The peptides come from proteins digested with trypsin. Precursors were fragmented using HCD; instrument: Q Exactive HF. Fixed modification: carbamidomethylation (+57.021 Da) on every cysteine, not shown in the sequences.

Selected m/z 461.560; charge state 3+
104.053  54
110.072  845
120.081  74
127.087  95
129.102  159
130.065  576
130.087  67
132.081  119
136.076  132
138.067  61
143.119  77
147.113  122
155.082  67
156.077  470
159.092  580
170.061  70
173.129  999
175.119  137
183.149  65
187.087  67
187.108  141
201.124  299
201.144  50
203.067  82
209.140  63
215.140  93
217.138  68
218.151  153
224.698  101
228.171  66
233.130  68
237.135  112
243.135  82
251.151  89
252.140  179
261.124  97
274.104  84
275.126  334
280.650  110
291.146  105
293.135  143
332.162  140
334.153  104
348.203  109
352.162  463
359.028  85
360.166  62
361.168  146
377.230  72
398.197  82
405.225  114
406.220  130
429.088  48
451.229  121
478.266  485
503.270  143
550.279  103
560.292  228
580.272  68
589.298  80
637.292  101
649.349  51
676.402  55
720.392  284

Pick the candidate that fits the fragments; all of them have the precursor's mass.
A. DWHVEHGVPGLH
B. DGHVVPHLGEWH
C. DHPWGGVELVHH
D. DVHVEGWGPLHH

Candidate D: DVHVEGWGPLHH. The b and y ions that match come to 1 for A, 1 for B, 2 for C and 11 for D.

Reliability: near certain
Peak annotations: 110.072 imm(H), 138.067 y1-H2O, 156.077 y1, 159.092 imm(W), 187.108 a2, 252.140 y4++, 275.126 y2-H2O, 280.650 y5++, 293.135 y2, 334.153 b3-H2O, 348.203 int PLH, 352.162 b3, 405.225 int GPLH, 406.220 y3, 451.229 b4, 503.270 y4, 560.292 y5, 580.272 b5, 637.292 b6